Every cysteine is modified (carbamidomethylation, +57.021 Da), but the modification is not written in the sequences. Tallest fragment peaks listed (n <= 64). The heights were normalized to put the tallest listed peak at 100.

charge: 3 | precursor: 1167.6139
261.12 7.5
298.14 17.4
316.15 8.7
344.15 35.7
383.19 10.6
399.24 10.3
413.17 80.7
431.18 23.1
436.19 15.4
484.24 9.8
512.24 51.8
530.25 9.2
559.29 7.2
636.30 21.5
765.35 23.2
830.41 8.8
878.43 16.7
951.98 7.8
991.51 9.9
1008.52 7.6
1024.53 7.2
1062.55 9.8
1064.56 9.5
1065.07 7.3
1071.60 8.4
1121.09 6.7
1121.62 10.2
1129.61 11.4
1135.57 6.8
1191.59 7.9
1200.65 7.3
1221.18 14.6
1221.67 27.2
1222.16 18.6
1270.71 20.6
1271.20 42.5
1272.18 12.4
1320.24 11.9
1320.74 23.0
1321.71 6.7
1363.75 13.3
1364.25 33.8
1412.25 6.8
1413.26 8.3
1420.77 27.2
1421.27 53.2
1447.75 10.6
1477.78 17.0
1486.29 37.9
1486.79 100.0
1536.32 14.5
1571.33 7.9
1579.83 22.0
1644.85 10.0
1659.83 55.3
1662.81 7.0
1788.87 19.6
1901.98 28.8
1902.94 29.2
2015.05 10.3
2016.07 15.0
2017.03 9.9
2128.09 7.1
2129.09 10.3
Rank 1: DVESVMNSVVSLLLILEPDKQEALIESLCEK
Conf.: confident, 99%
Monoisotopic mass: 3499.8041 Da
Error: +4.5 ppm
Matched intensity: 77%
Backbone bonds with an ion: 22 of 30
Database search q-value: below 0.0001
Source protein: Eukaryotic translation initiation factor 3 subunit M (EIF3M, Q7L2H7)
Ions assigned: 436.19: y3, 636.30: y5, 765.35: y6, 878.43: y7, 991.51: y8, 1062.55: y9, 1191.59: y10, 1447.75: y12, 1659.83: y14, 830.41: y14++, 1788.87: y15, 1901.98: y16, 2015.05: y17, 2128.09: y18, 1064.56: y18++, 1121.09: y19++, 1221.18: y21++, 1270.71: y22++, 1320.24: y23++, 1363.75: y24++, 1420.77: y25++, 1486.29: y26++, 344.15: b3, 431.18: b4, 530.25: b5, 1486.79: b14, 1412.25: y25-NH3++, 1477.78: y26-NH3++, 413.17: b4-H2O, 512.24: b5-H2O, 316.15: a3, 1221.67: y21++ iso1, 1271.20: y22++ iso1, 1320.74: y23++ iso1, 1364.25: y24++ iso1, 1421.27: y25++ iso1, 2016.07: y17 iso1, 2129.09: y18 iso1

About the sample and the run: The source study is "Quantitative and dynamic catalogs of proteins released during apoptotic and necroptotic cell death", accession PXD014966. Sample source (organism): Homo sapiens. Sample details: time: 3 h; method: label-free. Protease: trypsin. How were the ions fragmented? By HCD.